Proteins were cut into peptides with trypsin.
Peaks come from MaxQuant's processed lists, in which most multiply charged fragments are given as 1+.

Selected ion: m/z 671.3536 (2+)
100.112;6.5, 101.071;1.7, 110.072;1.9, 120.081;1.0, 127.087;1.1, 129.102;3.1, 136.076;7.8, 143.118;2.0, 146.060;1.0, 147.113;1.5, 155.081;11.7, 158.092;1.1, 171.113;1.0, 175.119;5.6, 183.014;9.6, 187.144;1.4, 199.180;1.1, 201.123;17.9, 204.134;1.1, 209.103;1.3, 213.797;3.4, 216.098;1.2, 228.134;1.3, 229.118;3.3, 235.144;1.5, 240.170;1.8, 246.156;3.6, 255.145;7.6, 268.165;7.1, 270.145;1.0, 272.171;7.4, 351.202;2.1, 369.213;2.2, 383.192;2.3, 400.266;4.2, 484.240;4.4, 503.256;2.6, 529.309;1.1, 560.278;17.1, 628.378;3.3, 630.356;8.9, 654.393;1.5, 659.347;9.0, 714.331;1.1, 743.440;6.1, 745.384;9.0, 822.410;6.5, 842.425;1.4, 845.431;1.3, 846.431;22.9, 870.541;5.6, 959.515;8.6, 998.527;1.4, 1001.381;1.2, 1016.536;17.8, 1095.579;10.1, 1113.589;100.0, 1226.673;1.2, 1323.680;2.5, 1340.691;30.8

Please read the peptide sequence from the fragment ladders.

The neutral mass calculated from the precursor m/z 671.3536 and charge 2+ is 1340.693 Da.

y ions read from the C-terminal end; the starting point is water plus a proton (19.018):
y1 175.119: +156.101 = R
y2 272.171: +97.052 = P
y3 400.266: +128.095 = K
y4 529.309: +129.043 = E
y5 630.356: +101.047 = T
y6 745.384: +115.028 = D
y7 846.431: +101.047 = T
y8 959.515: +113.084 = L/I
y9 1016.536: +57.021 = G
y10 1113.589: +97.053 = P
y11 1226.673: +113.084 = L/I
Last y -> MH+ (whole peptide): 115.03 = D

With a proton (1.007) as the starting point, the b ladder from the N-terminus reads:
b2 229.118: +228.111 = tentatively D + L/I, or E + V, or M + P, order unknown
b4 383.192: +154.074 = tentatively G + P, order unknown

The spectrum is assigned to DLPGLTDTEKPR, calculated mass 1340.694 Da. The masses do not tell L from I, so that choice is not read from the ladders.

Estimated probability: 99%
Fragment matches:
175.119: y1
272.171: y2
400.266: y3
529.309: y4
630.356: y5
745.384: y6
846.431: y7
959.515: y8
1016.536: y9
1113.589: y10
1226.673: y11
229.118: b2
383.192: b4
158.092: y1-NH3
255.145: y2-NH3
998.527: y9-H2O
1095.579: y10-H2O
201.123: a2
127.087: internal PG-CO
143.118: internal GL-CO
155.081: internal PG
171.113: internal GL
268.165: internal LPG
369.213: internal PGLT
484.240: internal PGLTD